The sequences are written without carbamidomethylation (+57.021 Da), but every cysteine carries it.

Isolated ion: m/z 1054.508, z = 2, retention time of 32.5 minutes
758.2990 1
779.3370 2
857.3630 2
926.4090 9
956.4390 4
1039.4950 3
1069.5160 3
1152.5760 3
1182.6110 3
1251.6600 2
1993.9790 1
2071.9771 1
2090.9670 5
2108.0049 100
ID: NPDDSTQVVLIFCNQTEK
How sure: 90%
Close rivals: -
Share of listed intensity explained: 96%
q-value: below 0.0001
Explained peaks: 2108.0049 precursor; 926.4090 y7; 956.4390 b9; 1039.4950 y8; 1069.5160 b10; 1152.5760 y9; 1182.6110 b11; 857.3630 b8; 779.3370 y6; 1251.6600 y10; 758.2990 b7; 1993.9790 y17

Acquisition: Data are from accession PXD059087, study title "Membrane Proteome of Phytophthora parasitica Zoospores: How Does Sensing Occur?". Species: Phytophthora nicotianae. Recorded for this sample: material: zoospore flagella membrane fraction; time: zoospore stage; medium: V8 liquid medium, then 2% water agar for 7 days, zoospores released in water; extract: membrane-enriched (Mem-PER), SDS-PAGE gel band in-gel tryptic digest. Peptides were produced with trypsin as the protease. The data come from timsTOF Pro.